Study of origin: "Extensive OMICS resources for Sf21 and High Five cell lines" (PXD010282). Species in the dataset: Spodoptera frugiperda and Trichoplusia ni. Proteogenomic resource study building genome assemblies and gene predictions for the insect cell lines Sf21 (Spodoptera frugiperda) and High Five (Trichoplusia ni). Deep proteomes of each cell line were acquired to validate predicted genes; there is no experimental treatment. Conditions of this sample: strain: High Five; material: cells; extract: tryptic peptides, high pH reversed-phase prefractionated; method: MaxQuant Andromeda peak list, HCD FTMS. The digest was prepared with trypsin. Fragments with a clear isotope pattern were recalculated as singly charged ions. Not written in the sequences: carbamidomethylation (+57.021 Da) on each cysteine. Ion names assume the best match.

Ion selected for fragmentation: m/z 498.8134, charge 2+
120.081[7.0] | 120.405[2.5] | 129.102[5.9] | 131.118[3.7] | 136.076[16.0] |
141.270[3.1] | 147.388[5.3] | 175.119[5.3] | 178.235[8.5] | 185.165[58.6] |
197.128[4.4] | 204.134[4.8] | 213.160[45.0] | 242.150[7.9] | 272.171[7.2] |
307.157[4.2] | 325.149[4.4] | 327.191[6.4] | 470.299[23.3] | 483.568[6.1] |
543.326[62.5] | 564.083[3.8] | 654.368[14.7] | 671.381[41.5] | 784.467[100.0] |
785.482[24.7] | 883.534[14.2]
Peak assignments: 175.119 [y1], 272.171 [y2], 543.326 [y5], 671.381 [y6], 784.467 [y7], 883.534 [y8], 213.160 [b2], 654.368 [y6-NH3], 327.191 [y6-H2O^2], 185.165 [a2], 242.150 [internal-LQ]
Best hit: IVLQGLTPR (near certain)
Modifications: none | Theoretical neutral mass: 995.6128 Da | Backbone bonds with an ion: 6 of 8 | Protein: Isoleucine--tRNA ligase, cytoplasmic (LOC113503469, A0A7E5WKN8) | Location: 1075-1083 | Species: Trichoplusia ni | Observed mass: 995.612 Da